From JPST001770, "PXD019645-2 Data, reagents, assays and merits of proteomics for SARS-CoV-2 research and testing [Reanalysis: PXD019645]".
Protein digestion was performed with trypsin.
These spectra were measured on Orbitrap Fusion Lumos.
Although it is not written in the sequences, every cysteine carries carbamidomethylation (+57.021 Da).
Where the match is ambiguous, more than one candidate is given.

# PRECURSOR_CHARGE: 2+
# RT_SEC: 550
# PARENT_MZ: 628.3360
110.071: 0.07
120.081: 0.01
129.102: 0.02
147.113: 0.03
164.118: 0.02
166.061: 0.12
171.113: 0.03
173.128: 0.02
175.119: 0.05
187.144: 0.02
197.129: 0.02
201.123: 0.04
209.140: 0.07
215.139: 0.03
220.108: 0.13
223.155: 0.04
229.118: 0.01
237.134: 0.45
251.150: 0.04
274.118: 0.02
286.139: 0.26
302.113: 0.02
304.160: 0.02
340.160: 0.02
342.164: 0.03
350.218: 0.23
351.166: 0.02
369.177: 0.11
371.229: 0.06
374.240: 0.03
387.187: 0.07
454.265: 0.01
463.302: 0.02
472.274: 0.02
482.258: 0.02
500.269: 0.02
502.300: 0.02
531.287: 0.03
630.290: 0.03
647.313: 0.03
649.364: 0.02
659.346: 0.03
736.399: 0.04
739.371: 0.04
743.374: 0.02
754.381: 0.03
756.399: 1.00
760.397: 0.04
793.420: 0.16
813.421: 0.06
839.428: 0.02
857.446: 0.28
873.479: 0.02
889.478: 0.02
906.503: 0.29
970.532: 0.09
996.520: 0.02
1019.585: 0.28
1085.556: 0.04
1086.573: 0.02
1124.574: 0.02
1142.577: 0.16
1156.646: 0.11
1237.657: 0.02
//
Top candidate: IGDLTPQNLER
Chance of being right: 0.99
Mods: none; Calculated mass: 1254.6568 Da; Precursor mass error: +0.5 ppm; Matched intensity: 46%
Fragment annotation: 175.12 [y1], 304.16 [y2], 531.29 [y4], 659.35 [y5], 756.40 [y6], 857.45 [y7], 970.53 [y8], 1085.56 [y9], 1142.58 [y10], 171.11 [b2], 286.14 [b3], 500.27 [b5], 839.43 [b8], 739.37 [y6-NH3], 1124.57 [y10-H2O], 482.26 [b5-H2O], 472.27 [a5], 187.14 [LT-CO internal], 197.13 [LT-H2O internal], 201.12 [DL-CO internal], 215.14 [LT internal], 229.12 [DL internal], 340.16 [PQN internal], 387.19 [GDLT internal]